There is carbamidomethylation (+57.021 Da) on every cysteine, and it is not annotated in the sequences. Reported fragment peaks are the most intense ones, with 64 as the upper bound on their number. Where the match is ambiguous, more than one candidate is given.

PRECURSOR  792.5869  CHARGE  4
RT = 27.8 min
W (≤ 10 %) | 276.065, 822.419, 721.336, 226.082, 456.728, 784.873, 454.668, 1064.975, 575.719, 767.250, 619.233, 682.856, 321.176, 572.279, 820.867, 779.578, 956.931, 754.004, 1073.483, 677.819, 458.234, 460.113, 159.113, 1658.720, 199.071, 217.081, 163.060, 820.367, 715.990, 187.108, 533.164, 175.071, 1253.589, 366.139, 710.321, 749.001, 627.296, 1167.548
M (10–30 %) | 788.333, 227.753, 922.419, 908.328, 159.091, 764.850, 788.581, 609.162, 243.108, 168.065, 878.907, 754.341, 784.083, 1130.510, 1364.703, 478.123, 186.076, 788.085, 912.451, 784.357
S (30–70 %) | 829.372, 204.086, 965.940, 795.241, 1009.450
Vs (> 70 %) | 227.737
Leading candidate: CDSDMWINQSSSVESSTSSQEHLNHSSK
Match confidence: 0.99
Could also be: -
Mods: only the fixed ones | Chemical formula: C126H195N39O53S2 | Theoretical neutral mass: 3166.3204 Da | Matched intensity: 61% | Neutral mass: 3166.318 Da | Order not shown by the fragments: C1-D2, S3-D4, S18-E21, H22-L23, S26-K28
Marked peaks: y3 +SSK (321.18) | y4 +H (458.23) | y5 +N (572.28) | y7 +HL (822.42) | y11 (1253.59) | y11²⁺ (627.30) | y12²⁺ +T (677.82) | y13²⁺ +S (721.34) | y14²⁺ +S (764.85) | y15²⁺ +E (829.37) | y16²⁺ +V (878.91) | y17²⁺ +S (922.42) | y18²⁺ +S (965.94) | y19²⁺ +S (1009.45) | y20²⁺ +Q (1073.48) | y20³⁺ (715.99) | y21²⁺ +N (1130.51) | y21³⁺ (754.00) | b2 +CD (276.07) | b4 +SD (478.12) | b5 +M (609.16) | b6 +W (795.24) | b7 +I (908.33) | y15-H2O²⁺ (820.37) | y18-H2O²⁺ (956.93) | y20-NH3²⁺ (1064.98) | b4-H2O (460.11) | a6 (767.25) | precursor-H2O⁴⁺ (788.09) | precursor-NH3⁴⁺ (788.33) | int. SV-CO (159.11) | int. SS (175.07) | int. SV (187.11) | int. ES-H2O (199.07) | int. ES (217.08) | int. NQ (243.11) | immonium W (159.09) | y21³⁺+i (754.34) | precursor-NH3⁴⁺+i (788.58) | y15-H2O²⁺+i (820.87)

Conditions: The protease used was trypsin. Fragmentation: HCD.